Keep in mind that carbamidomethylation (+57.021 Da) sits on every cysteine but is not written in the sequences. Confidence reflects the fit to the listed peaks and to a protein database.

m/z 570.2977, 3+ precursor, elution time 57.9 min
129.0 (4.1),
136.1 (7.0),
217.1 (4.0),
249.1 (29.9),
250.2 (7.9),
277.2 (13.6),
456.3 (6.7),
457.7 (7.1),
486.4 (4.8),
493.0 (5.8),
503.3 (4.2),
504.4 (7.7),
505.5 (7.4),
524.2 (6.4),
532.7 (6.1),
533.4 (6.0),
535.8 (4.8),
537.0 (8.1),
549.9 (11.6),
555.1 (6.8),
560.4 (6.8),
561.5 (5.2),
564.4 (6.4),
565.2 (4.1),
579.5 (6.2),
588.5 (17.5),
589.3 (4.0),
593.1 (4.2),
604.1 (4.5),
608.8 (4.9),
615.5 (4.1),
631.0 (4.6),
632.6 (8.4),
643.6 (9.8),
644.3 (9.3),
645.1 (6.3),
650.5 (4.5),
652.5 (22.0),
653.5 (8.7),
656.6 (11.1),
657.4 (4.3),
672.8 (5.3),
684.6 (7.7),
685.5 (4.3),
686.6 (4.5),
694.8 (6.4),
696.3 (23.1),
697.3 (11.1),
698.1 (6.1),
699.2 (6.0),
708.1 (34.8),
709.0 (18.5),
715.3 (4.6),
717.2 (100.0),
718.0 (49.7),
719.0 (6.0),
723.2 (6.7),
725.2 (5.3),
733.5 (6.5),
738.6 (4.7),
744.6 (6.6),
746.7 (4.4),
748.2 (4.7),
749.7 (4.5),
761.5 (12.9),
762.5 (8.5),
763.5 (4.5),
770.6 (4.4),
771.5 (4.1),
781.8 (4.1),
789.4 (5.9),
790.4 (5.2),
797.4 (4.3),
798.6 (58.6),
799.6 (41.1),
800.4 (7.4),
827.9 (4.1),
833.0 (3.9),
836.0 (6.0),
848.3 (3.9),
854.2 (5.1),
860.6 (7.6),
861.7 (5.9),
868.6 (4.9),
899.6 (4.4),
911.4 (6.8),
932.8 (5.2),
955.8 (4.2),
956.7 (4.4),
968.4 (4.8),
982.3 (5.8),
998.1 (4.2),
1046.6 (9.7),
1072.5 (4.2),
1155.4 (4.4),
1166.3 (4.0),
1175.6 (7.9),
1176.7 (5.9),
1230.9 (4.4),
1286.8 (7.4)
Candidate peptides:
1. LYEQEGEVEKPFIK, 99%
Mods: none | Share of listed intensity explained: 36% | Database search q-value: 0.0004 | Protein's organism: Homo sapiens | Measured neutral mass: 1707.871 Da | Peptide ends: one end was not made by the enzyme | Stretches of unproven order: G6-E7, E9-K14
Fragment assignments:
y6	761.5
y7	860.6
y9	1046.6
y10	1175.6
y10++	588.5
y11++	652.5
y12++	717.2
y13++	798.6
b2	277.2
y12-H2O++	708.1
a2	249.1
y11-H2O++ or b11-NH3++	643.6
Imm-Y	136.1
y10 13C	1176.7

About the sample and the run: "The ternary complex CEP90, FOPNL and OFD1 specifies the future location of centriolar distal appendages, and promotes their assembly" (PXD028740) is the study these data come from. Species sampled: Homo sapiens. Recorded for this sample: strain: HEK293 Flp-In T-REx; material: centrosome-nucleus complexes; extract: streptavidin pull-down (BioID). Proteins were subjected to digestion with trypsin. Instrument and fragmentation method: Orbitrap Fusion, CID. Fragment m/z values are accurate only to about 0.5.